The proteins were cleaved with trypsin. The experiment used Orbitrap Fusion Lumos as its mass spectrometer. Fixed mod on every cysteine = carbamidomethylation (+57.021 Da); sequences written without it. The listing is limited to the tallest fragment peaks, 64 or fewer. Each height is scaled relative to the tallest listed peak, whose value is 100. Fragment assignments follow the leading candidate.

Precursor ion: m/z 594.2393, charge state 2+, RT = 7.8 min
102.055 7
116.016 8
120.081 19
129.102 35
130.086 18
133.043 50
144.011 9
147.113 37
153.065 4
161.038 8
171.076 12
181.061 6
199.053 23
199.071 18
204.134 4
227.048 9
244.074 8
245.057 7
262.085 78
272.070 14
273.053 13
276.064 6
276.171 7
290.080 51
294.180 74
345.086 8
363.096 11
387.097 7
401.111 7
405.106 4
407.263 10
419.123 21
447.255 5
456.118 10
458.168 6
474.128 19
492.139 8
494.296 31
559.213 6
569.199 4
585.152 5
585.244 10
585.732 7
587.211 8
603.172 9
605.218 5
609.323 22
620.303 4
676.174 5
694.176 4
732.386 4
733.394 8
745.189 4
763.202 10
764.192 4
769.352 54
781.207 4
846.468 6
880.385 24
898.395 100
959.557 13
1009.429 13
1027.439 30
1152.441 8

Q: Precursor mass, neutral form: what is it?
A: It comes to 1186.464 Da, via (m/z − 1.00728) × 2.

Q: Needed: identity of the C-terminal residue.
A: K (lysine).

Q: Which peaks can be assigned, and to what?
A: y1 = 147.11, y2 = 294.18, y3 = 407.26, y4 = 494.30, y5 = 609.32, y6 = 769.35, y7 = 898.40, y8 = 1027.44, b2 = 290.08, b3 = 419.12, b5 = 694.18, b6 = 781.21, y1-H2O = 129.10, y1-NH3 = 130.09, y2-H2O = 276.17, y7-H2O = 880.39, y8-H2O = 1009.43, b2-H2O = 272.07, b3-H2O = 401.11, b5-H2O = 676.17, b6-H2O = 763.20, a1 = 133.04, a2 = 262.09, int(CD) = 276.06, int(CDS-H2O) = 345.09, int(CDS) = 363.10, int(ECD-H2O) = 387.10, int(ECD) = 405.11, int(ECDS) = 492.14, imm E = 102.06, imm F = 120.08

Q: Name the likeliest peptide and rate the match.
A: CEECDSIFK
Estimated confidence: very high, 99%

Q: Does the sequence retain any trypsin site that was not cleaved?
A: The peptide contains none.